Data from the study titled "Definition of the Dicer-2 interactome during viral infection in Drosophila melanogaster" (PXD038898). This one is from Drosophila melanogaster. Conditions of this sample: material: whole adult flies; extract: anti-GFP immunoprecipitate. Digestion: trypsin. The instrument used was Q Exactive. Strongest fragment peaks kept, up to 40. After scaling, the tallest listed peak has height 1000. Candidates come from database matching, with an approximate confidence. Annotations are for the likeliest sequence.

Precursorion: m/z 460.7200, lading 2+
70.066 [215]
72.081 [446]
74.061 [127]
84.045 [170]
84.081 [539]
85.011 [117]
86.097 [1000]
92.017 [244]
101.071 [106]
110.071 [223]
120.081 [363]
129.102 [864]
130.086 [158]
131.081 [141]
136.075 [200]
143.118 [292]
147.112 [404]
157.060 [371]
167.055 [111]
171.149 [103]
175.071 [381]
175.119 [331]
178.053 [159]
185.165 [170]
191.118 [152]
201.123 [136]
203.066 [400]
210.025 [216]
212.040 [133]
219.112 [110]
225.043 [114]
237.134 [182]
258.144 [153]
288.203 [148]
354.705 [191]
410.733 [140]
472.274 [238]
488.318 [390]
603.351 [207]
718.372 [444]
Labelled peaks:
m/z 86.097: immonium L/I
m/z 718.372: y6
m/z 203.066: b2
m/z 488.318: y4
m/z 175.071: a2
m/z 175.119: y1
m/z 603.351: y5
m/z 288.203: y2
First choice: SDDDSIIR
ID confidence: 99%
Could also be: n/a
Modified residues: none; Formula: C36H61N11O17; Calculated monoisotopic mass: 919.4247 Da; Matched intensity: 31%; Backbone bonds with an ion: 5 of 7; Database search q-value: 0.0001; Neutral mass: 919.425 Da; Order not fixed by the main ion series: S1-D2, S5-I6